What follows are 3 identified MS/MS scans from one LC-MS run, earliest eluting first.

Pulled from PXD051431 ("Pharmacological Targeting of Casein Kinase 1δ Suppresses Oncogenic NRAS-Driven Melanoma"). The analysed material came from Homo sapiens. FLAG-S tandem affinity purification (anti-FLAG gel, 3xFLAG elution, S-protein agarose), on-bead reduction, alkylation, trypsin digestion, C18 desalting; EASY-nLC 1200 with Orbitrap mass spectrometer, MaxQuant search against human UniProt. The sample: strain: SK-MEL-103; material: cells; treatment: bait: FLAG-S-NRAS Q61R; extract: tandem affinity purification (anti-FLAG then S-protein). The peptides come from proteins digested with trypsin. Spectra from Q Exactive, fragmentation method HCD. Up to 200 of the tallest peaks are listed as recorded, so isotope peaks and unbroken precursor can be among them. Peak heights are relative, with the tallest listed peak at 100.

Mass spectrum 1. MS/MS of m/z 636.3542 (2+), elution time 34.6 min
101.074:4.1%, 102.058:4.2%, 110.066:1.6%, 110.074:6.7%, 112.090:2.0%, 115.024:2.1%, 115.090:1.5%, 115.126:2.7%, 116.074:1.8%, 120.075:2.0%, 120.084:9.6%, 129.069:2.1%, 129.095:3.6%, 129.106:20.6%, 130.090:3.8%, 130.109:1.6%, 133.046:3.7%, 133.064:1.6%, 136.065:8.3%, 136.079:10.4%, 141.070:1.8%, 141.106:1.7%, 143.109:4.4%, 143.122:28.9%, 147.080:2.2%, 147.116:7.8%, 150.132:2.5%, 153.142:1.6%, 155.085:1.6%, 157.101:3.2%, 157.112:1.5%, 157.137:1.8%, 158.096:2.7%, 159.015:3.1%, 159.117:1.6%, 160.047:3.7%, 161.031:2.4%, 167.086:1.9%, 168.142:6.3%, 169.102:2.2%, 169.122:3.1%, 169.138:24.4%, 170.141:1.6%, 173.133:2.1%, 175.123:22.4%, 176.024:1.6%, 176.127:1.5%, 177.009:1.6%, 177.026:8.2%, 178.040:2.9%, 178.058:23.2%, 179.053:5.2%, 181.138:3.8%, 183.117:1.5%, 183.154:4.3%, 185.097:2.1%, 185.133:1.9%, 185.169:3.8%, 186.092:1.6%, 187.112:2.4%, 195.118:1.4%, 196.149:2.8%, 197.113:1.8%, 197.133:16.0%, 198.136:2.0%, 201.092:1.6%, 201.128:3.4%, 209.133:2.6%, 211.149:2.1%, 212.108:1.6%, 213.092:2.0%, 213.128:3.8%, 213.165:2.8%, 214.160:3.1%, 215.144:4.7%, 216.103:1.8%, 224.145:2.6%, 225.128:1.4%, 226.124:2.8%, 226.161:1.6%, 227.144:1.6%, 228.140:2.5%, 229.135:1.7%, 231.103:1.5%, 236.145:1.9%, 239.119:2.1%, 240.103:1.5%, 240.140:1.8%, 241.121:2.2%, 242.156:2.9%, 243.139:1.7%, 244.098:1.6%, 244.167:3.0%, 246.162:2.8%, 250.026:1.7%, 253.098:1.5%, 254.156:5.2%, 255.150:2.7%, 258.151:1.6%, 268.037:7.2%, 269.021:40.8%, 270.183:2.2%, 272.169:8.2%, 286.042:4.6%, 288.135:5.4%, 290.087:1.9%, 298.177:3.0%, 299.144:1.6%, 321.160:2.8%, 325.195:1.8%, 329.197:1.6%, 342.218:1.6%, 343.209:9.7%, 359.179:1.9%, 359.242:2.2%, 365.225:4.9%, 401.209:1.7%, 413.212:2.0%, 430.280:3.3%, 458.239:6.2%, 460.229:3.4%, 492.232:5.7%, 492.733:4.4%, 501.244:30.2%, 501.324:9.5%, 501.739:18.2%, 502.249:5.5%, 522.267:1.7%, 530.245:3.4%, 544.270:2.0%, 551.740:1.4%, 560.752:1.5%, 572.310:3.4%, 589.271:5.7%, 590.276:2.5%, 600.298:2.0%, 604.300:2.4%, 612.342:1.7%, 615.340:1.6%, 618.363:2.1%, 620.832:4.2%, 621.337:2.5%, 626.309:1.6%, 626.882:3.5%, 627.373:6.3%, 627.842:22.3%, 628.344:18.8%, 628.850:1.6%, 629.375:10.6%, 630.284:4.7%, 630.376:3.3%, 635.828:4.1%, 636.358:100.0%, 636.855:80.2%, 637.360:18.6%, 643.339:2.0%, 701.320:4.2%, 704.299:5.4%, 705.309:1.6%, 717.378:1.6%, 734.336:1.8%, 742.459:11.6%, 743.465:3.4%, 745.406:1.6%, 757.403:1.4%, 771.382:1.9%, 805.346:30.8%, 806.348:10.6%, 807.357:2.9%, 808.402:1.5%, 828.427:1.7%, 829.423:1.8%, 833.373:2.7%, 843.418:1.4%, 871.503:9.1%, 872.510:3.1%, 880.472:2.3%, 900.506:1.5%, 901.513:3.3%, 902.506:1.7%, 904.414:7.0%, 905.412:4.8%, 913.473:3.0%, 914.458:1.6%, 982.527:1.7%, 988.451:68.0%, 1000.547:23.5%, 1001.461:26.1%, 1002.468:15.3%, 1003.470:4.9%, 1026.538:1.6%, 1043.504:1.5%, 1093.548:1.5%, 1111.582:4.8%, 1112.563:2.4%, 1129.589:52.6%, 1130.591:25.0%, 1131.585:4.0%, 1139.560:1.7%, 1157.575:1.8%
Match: K[Methyl]EEELQAALAR, 0.90
Annotation:
- 244.17: a2
- 342.22: y3-NH3
- 359.24: y3
- 401.21: b3
- 430.28: y4
- 530.25: b4
- 626.31: b5-NH3
- 627.84: prec-NH3++
- 628.34: prec-NH3++ isotope
- 628.85: prec-NH3++ 2nd isotope
- 629.38: y6
- 630.38: y6 isotope
- 636.36: prec++
- 636.86: prec++ isotope
- 637.36: prec++ 2nd isotope
- 742.46: y7
- 743.47: y7 isotope
- 871.50: y8
- 872.51: y8 isotope
- 913.47: b8
- 982.53: y9-H2O
- 1000.55: y9
- 1111.58: y10-H2O
- 1112.56: y10-NH3
- 1129.59: y10
- 1130.59: y10 isotope
- 1131.59: y10 2nd isotope

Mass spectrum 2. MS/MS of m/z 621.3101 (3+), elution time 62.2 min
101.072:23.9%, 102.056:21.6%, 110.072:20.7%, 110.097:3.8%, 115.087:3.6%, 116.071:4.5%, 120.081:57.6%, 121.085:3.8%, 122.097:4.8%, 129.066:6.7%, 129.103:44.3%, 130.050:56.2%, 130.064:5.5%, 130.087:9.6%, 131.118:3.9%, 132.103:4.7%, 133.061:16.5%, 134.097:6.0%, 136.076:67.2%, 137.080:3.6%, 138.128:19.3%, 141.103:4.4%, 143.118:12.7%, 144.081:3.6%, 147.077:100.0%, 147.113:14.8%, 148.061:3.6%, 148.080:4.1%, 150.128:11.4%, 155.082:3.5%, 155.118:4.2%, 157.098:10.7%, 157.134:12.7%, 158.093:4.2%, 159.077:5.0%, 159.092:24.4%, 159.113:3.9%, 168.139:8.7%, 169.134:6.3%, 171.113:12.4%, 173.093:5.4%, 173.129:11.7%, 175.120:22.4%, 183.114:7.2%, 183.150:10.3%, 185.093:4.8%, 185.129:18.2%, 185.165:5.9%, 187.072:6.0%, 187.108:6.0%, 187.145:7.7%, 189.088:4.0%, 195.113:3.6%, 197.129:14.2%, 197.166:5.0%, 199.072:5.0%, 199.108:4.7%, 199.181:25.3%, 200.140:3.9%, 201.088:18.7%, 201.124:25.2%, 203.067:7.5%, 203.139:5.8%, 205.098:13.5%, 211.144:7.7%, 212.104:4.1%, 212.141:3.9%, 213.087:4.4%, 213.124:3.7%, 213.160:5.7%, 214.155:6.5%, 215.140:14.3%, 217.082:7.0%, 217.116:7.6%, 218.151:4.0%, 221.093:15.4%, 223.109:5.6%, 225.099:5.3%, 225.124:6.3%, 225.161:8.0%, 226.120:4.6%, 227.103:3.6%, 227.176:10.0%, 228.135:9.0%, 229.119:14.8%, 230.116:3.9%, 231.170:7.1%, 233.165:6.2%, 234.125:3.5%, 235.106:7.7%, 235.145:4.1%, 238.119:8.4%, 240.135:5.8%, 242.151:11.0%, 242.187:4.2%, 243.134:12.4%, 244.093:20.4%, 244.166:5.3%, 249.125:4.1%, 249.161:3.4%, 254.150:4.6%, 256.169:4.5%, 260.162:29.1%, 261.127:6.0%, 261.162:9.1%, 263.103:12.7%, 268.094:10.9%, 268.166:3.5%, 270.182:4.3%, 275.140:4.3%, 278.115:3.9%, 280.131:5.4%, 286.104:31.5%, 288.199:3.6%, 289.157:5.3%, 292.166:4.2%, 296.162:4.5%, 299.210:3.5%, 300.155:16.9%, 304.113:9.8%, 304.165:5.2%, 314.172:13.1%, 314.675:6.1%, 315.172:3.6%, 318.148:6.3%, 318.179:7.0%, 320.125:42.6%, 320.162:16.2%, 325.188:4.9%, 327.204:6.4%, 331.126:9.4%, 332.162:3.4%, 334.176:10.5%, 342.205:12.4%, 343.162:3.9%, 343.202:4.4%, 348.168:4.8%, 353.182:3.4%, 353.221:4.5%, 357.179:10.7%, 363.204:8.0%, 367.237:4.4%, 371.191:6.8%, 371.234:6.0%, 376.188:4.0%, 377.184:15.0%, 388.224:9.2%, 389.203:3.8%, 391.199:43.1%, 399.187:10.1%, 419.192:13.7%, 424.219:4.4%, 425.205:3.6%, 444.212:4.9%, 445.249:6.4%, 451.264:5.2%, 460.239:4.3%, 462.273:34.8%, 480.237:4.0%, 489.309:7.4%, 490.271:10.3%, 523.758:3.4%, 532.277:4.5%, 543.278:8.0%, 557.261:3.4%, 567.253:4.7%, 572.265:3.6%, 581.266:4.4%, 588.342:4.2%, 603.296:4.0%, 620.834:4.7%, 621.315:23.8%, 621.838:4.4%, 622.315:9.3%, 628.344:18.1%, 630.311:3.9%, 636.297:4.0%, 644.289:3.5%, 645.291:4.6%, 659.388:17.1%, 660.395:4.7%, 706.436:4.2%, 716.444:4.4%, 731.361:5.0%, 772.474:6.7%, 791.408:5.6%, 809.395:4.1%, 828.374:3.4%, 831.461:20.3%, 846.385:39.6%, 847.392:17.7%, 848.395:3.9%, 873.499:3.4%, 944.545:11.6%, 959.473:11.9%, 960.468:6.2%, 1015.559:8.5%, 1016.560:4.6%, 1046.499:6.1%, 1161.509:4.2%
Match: KLEGDSTDLSDQIAELQ, 0.90
Annotation:
- 101.07: imm(Q)
- 102.06: imm(E)
- 129.07: y1-H2O
- 130.05: y1-NH3
- 147.08: y1
- 148.08: y1 isotope
- 225.16: b2-NH3
- 242.15: y2-H2O
- 242.19: b2
- 243.13: y2-NH3
- 260.16: y2
- 353.22: b3-H2O
- 357.18: b7-H2O++
- 371.19: y3-H2O
- 371.23: b3
- 389.20: y3
- 460.24: y4
- 480.24: b9++
- 523.76: b10++
- 543.28: b5
- 572.27: b11-H2O++
- 581.27: b11++
- 630.31: b6
- 636.30: b12-H2O++
- 645.29: b12++
- 731.36: b7
- 828.37: b8-H2O
- 846.39: b8
- 847.39: b8 isotope
- 848.40: b8 2nd isotope
- 959.47: b9
- 960.47: b9 isotope
- 1046.50: b10

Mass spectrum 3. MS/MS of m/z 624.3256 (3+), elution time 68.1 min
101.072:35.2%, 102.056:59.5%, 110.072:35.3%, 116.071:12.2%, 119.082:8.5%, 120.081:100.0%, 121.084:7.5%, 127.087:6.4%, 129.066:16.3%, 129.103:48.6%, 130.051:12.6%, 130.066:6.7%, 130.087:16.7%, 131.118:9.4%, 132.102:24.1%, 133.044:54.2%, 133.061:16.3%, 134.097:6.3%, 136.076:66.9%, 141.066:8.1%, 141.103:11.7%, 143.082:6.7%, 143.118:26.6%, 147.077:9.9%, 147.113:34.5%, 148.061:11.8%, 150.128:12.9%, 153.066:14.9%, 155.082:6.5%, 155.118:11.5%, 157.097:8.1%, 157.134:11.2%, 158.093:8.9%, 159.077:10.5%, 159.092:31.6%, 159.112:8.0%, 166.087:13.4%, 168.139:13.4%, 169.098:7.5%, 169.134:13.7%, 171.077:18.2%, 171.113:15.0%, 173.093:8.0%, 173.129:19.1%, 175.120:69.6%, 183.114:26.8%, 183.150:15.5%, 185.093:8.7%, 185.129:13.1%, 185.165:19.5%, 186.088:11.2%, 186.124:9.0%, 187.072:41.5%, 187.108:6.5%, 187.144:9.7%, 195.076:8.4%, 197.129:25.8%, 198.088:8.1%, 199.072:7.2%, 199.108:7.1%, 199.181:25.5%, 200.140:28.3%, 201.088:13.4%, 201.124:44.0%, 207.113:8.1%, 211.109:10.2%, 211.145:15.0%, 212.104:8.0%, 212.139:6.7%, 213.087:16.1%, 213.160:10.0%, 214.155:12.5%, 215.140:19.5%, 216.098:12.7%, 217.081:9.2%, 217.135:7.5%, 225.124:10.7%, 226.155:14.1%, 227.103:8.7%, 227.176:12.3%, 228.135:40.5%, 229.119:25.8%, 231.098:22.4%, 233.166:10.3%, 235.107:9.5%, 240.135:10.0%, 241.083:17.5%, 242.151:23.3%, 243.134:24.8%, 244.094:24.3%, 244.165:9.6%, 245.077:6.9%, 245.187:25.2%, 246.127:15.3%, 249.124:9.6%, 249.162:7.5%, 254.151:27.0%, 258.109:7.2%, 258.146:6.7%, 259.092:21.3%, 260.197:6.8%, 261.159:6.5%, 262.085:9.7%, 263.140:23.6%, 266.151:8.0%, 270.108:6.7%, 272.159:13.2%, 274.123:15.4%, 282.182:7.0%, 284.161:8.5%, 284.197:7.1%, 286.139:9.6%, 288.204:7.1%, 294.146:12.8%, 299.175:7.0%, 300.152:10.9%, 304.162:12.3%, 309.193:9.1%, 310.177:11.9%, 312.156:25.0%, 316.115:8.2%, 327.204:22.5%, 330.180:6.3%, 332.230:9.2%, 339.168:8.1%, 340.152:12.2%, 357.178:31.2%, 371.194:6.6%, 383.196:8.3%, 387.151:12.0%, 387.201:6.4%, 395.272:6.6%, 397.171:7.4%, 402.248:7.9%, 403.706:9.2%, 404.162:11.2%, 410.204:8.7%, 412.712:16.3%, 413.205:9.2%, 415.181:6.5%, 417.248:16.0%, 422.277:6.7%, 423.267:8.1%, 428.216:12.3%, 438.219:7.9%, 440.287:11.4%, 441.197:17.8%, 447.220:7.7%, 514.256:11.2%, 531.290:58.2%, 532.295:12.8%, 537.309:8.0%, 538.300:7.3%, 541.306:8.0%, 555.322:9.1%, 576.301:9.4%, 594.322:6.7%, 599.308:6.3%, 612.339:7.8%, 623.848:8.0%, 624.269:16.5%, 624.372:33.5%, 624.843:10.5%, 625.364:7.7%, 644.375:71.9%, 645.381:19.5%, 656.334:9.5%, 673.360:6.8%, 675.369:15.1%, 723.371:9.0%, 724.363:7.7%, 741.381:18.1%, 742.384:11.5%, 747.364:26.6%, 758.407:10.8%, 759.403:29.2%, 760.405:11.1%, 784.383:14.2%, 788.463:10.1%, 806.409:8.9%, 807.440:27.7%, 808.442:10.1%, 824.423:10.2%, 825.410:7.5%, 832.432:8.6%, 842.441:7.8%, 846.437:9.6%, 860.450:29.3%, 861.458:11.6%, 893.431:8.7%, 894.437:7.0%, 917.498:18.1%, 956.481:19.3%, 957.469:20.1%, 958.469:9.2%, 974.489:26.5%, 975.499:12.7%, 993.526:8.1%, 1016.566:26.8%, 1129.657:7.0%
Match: AN[Deamidated]LQIDQINTDLNLER, 0.98
Annotation:
- 101.07: imm(Q)
- 102.06: imm(E)
- 158.09: y1-NH3
- 159.08: a2
- 175.12: y1
- 187.07: b2
- 266.15: y4++
- 272.16: a3
- 304.16: y2
- 357.18: internal N[Deamidated]LQ
- 410.20: b4-H2O
- 417.25: y3
- 428.22: b4
- 531.29: y4
- 532.30: y4 isotope
- 644.38: y5
- 645.38: y5 isotope
- 759.40: y6
- 760.41: y6 isotope
- 784.38: b7
- 842.44: y7-H2O
- 860.45: y7
- 861.46: y7 isotope
- 956.48: y8-H2O
- 957.47: y8-NH3
- 958.47: y8-NH3 isotope
- 974.49: y8
- 975.50: y8 isotope